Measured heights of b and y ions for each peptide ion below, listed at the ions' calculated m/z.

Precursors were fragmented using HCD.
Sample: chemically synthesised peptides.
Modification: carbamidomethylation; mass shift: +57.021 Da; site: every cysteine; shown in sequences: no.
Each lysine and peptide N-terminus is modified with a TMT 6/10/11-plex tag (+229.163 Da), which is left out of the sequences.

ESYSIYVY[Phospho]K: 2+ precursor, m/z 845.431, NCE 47
> 359.2128 = 0.90 <b1>
> 376.2757 = 0.41 <y1>
> 446.2448 = 0.75 <b2>
> 609.3082 = 0.54 <b3>
> 619.3054 = 0.21 <y2>
> 666.3279 = 0.07 <y8^2>
> 696.3402 = 1.00 <b4>
> 718.3738 = 0.10 <y3>
> 809.4243 = 0.31 <b5>
> 881.4371 = 0.08 <y4>
> 972.4876 = 0.14 <b6>
> 1071.5560 = 0.04 <b7>

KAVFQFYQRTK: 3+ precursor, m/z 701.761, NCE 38
> 294.2177 = 0.13 <b1^2>
> 317.2159 = 0.04 <y3^2>
> 329.7362 = 0.35 <b2^2>
> 376.2757 = 0.87 <y1>
> 379.2704 = 0.57 <b3^2>
> 381.2452 = 0.09 <y4^2>
> 452.8047 = 0.43 <b4^2>
> 462.7769 = 0.04 <y5^2>
> 477.3234 = 0.61 <y2>
> 516.8339 = 1.00 <b5^2>
> 536.3110 = 0.04 <y6^2>
> 587.4281 = 0.48 <b1>
> 590.3682 = 0.57 <b6^2>
> 633.4245 = 0.04 <y3>
> 658.4652 = 0.17 <b2>
> 671.8998 = 0.22 <b7^2>
> 673.8746 = 0.09 <y8^2>
> 723.4088 = 0.09 <y9^2>
> 735.9291 = 0.17 <b8^2>
> 757.5336 = 0.22 <b3>
> 758.9273 = 0.22 <y10^2>
> 761.4831 = 0.09 <y4>
> 813.9797 = 0.13 <b9^2>
> 864.5035 = 0.09 <b10^2>
> 904.6021 = 0.17 <b4>
> 924.5464 = 0.17 <y5>
> 1032.6606 = 0.17 <b5>
> 1071.6149 = 0.13 <y6>
> 1179.7290 = 0.09 <b6>
> 1199.6735 = 0.13 <y7>
> 1342.7924 = 0.04 <b7>
> 1346.7418 = 0.13 <y8>
> 1445.8103 = 0.09 <y9>
> 1516.8474 = 0.09 <y10>

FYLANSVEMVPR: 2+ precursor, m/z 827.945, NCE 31
> 175.1190 = 0.28 <y1>
> 272.1717 = 0.63 <y2>
> 371.2401 = 0.12 <y3>
> 377.2386 = 1.00 <b1>
> 502.2806 = 0.74 <y4>
> 540.3019 = 0.75 <b2>
> 631.3232 = 0.11 <y5>
> 653.3860 = 0.51 <b3>
> 724.4232 = 0.28 <b4>
> 730.3916 = 0.14 <y6>
> 817.4236 = 0.24 <y7>
> 838.4661 = 0.21 <b5>
> 925.4981 = 0.15 <b6>
> 931.4666 = 0.23 <y8>
> 1002.5037 = 0.52 <y9>
> 1024.5665 = 0.11 <b7>
> 1115.5878 = 0.36 <y10>
> 1153.6091 = 0.40 <b8>
> 1278.6511 = 0.36 <y11>
> 1284.6495 = 0.19 <b9>
> 1383.7180 = 0.06 <b10>

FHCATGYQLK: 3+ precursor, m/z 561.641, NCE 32
> 257.6524 = 0.08 <b2^2>
> 309.2128 = 0.03 <y3^2>
> 337.6677 = 0.65 <b3^2>
> 373.1863 = 0.44 <b4^2>
> 376.2757 = 0.93 <y1>
> 423.7101 = 0.25 <b5^2>
> 452.2209 = 0.63 <b6^2>
> 489.3598 = 1.00 <y2>
> 514.2975 = 0.45 <b2>
> 533.7525 = 0.14 <b7^2>
> 597.7818 = 0.17 <b8^2>
> 617.4184 = 0.65 <y3>
> 674.3282 = 0.15 <b3>
> 745.3653 = 0.16 <b4>
> 780.4817 = 0.25 <y4>
> 837.5032 = 0.39 <y5>
> 846.4130 = 0.10 <b5>
> 903.4344 = 0.25 <b6>
> 938.5508 = 0.20 <y6>
> 1009.5880 = 0.03 <y7>
> 1066.4978 = 0.13 <b7>
> 1194.5564 = 0.03 <b8>

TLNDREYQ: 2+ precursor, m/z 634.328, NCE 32
> 147.0764 = 0.49 <y1>
> 310.1397 = 0.42 <y2>
> 331.2179 = 0.21 <b1>
> 415.2401 = 0.49 <b5^2>
> 444.3019 = 0.18 <b2>
> 479.7614 = 0.76 <b6^2>
> 558.3448 = 0.15 <b3>
> 561.2931 = 0.63 <b7^2>
> 595.2834 = 0.93 <y4>
> 673.3718 = 1.00 <b4>
> 824.3533 = 0.19 <y6>
> 937.4374 = 0.29 <y7>

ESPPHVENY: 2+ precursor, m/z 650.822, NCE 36
> 182.0812 = 0.06 <y1>
> 296.1241 = 0.03 <y2>
> 359.2128 = 0.07 <b1>
> 389.2083 = 1.00 <b5^2>
> 438.7425 = 0.15 <b6^2>
> 446.2448 = 0.48 <b2>
> 503.2638 = 0.22 <b7^2>
> 543.2976 = 0.16 <b3>
> 560.2852 = 0.07 <b8^2>
> 640.3503 = 0.08 <b4>
> 758.3468 = 0.01 <y6>
> 777.4092 = 0.28 <b5>
> 855.3995 = 0.03 <y7>
> 876.4777 = 0.02 <b6>
> 1005.5203 = 0.01 <b7>

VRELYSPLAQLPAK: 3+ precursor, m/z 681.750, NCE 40
> 272.6864 = 0.15 <y3^2>
> 307.6948 = 0.03 <b3^2>
> 329.2386 = 0.02 <b1>
> 364.2368 = 0.02 <b4^2>
> 376.2757 = 0.42 <y1>
> 445.7685 = 0.04 <b5^2>
> 447.3128 = 0.24 <y2>
> 485.3397 = 0.01 <b2>
> 489.2845 = 0.15 <b6^2>
> 537.8109 = 0.22 <b7^2>
> 544.3656 = 1.00 <y3>
> 594.3529 = 0.37 <b8^2>
> 614.3823 = 0.02 <b3>
> 629.8715 = 0.26 <b9^2>
> 657.4497 = 0.13 <y4>
> 693.9008 = 0.15 <b10^2>
> 727.4664 = 0.02 <b4>
> 785.5082 = 0.03 <y5>
> 856.5453 = 0.04 <y6>
> 890.5297 = 0.04 <b5>
> 977.5618 = 0.11 <b6>
> 1187.6986 = 0.08 <b8>
> 1258.7357 = 0.14 <b9>
> 1386.7943 = 0.06 <b10>